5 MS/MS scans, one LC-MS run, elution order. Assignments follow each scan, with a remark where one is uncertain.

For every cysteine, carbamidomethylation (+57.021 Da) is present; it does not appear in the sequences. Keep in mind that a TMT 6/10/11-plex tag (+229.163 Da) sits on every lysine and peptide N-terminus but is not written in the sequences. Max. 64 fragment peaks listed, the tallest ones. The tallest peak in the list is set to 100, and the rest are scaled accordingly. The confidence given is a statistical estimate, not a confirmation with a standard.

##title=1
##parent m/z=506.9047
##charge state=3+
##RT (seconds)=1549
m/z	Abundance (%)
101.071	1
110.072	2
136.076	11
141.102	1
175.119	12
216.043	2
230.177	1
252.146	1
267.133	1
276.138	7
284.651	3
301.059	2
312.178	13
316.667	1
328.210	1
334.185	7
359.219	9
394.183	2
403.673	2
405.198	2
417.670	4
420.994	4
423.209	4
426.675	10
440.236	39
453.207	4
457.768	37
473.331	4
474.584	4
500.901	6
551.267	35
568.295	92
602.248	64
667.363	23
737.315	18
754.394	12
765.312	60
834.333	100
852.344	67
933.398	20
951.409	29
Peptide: EY(+79.97)YSVQQHR (0.98)
Share of listed intensity explained: 88%
Taxon: Homo sapiens
Identified fragments:
834.333 b4-H2O
568.295 y4
852.344 b4
602.248 b2
765.312 b3
440.236 y3
551.267 y4-NH3
951.409 b5
667.363 y5
933.398 b5-H2O
737.315 a3
312.178 y2
754.394 y6
175.119 y1
136.076 Y immonium
334.185 y5(2+)
276.138 y4-NH3(2+)
500.901 parent-H2O(3+)
423.209 y3-NH3
284.651 y4(2+)
216.043 Y(ph) immonium
394.183 internal QQH
110.072 H immonium
101.071 Q immonium

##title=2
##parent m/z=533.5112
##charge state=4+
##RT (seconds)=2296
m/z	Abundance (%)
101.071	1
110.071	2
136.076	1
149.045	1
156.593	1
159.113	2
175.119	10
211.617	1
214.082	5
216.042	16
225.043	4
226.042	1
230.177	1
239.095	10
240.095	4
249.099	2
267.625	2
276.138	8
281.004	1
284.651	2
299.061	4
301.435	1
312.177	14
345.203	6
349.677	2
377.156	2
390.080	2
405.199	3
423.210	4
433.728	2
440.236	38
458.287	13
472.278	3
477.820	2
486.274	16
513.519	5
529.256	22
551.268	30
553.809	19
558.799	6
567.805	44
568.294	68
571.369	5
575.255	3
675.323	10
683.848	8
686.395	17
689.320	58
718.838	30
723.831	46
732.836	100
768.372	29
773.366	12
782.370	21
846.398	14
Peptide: DILDREYY(+79.97)SVQQHR (0.85) or DILDREY(+79.97)YSVQQHR (0.10)
The peaks do not settle the modification site.
Share of listed intensity explained: 78%
Taxon: Homo sapiens
Identified fragments (top candidate):
732.836 b9(2+)
568.294 y4
689.320 b8(2+)
723.831 b9-H2O(2+)
567.805 b7(2+)
440.236 y3
551.268 y4-NH3
529.256 parent-NH3(4+)
782.370 b10(2+)
686.395 b4
216.042 Y(ph) immonium
486.274 b6(2+)
312.177 y2
846.398 b11(2+)
458.287 b2
773.366 b10-H2O(2+)
175.119 y1
276.138 y4-NH3(2+)
345.203 b1
558.799 b7-H2O(2+)
571.369 b3
423.210 y3-NH3
284.651 y4(2+)
110.071 H immonium
101.071 Q immonium
156.593 y2(2+)
136.076 Y immonium

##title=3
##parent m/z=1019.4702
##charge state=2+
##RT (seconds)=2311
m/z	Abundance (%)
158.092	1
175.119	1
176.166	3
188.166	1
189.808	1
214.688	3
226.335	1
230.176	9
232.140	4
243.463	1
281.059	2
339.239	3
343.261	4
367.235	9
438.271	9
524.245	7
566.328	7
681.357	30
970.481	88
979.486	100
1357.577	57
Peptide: HAQDYVLTY(+79.97)NYEGR (0.65) or HAQDY(+79.97)VLTYNYEGR (0.25) or HAQDYVLTYNY(+79.97)EGR (0.05)
The peaks do not settle the modification site.
Taxon: Homo sapiens
Identified fragments (top candidate):
970.481 parent-H3PO4(2+)
1357.577 y10
681.357 b4
367.235 b1
438.271 b2
566.328 b3
524.245 y4
232.140 y2
339.239 a1
175.119 y1
158.092 y1-NH3

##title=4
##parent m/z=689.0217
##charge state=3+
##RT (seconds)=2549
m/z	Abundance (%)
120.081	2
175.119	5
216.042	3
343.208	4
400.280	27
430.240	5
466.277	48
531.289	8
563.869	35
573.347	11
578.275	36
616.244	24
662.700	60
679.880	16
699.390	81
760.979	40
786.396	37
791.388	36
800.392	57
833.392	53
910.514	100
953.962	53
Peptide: GLPSDY(+79.97)GRPLSFPPPR (0.90)
Share of listed intensity explained: 60%
Taxon: Homo sapiens
Identified fragments:
910.514 y8
699.390 b5
800.392 b12(2+)
833.392 y14(2+)
466.277 y4
791.388 b12-H2O(2+)
578.275 b8(2+)
400.280 b2
175.119 y1
216.042 Y(ph) immonium
120.081 F immonium

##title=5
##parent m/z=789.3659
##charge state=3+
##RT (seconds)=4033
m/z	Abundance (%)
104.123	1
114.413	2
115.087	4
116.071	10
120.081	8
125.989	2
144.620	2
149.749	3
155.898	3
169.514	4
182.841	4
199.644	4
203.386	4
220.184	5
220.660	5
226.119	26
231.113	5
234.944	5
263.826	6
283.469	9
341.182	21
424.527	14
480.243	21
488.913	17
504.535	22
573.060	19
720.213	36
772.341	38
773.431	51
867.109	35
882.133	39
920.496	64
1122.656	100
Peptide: SVLEDFFTATEGQY(+79.97)QPQP (0.40) or SVLEDFFT(+79.97)ATEGQYQPQP (0.10) or SVLEDFFTAT(+79.97)EGQYQPQP (0.05)
The peaks do not settle the modification site.
Identified fragments (top candidate):
920.496 b6
773.431 b5
226.119 y2-H2O
341.182 y3
116.071 y1
120.081 F immonium

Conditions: The sample comes from Homo sapiens. The study asks how KRAS G12C mutant lung cancer cell lines adapt their signaling after short-term treatment with the covalent KRAS G12C inhibitor ARS-1620. Phosphotyrosine peptides from untreated and treated cell lines were enriched, TMT-multiplexed and profiled to compare signaling between epithelial and mesenchymal subtypes. Recorded for this sample: material: KRAS G12C lung cancer cell lines; genotype: KRAS G12C; extract: phosphotyrosine peptide enrichment (anti-pY-1000 and IMAC). Enzyme: trypsin. MS instrument: Q Exactive.